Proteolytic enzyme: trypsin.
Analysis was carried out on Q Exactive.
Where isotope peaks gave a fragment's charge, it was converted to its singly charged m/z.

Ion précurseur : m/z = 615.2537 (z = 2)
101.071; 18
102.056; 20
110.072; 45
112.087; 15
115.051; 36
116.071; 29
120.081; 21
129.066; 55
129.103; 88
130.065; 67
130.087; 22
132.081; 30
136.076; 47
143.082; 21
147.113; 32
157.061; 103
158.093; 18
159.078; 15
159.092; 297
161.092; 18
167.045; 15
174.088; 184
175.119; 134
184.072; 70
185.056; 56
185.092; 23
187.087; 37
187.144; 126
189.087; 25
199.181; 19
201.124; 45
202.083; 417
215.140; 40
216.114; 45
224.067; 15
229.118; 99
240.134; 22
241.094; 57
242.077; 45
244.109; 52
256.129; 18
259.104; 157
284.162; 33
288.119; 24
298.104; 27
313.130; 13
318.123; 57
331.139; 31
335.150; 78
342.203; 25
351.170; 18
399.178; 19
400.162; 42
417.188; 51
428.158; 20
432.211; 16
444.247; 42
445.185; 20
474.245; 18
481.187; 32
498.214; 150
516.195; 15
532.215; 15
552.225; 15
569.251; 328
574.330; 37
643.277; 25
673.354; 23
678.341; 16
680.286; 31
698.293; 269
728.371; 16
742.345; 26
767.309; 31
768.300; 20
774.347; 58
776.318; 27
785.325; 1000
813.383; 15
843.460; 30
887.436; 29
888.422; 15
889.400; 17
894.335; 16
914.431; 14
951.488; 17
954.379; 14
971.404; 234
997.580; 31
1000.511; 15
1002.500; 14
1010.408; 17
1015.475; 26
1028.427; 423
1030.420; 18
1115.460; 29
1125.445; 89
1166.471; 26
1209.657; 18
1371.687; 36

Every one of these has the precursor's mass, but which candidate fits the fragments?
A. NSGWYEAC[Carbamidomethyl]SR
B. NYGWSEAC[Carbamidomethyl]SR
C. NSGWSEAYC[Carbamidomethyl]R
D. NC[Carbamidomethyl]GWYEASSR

C - NSGWSEAYC[Carbamidomethyl]R.

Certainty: 0.99
Identified fragments: 785.33 is y_6, 1028.43 is y_8, 202.08 is b_2, 569.25 is y_4, 159.09 is imm. W, 698.29 is y_5, 971.40 is y_7, 174.09 is a_2, 259.10 is b_3, 498.21 is y_3, 175.12 is y_1, 335.15 is y_2, 184.07 is b_2-H2O, 241.09 is b_3-H2O, 318.12 is y_2-NH3, 185.06 is b_2-NH3, 244.11 is int GW, 417.19 is a_4, 136.08 is imm. Y, 216.11 is int GW-CO, 242.08 is b_3-NH3, 481.19 is y_3-NH3, 680.29 is y_5-H2O, 331.14 is int SGW, 767.31 is y_6-H2O, 1115.46 is y_9, 288.12 is int SEA, 428.16 is b_4-NH3, 445.19 is b_4, 768.30 is y_6-NH3, 102.06 is imm. E, 158.09 is y_1-NH3, 1010.41 is y_8-H2O, 552.23 is y_4-NH3, 112.09 is imm. R-NH3, 532.22 is b_5, 954.38 is y_7-NH3, 313.13 is int SGW-H2O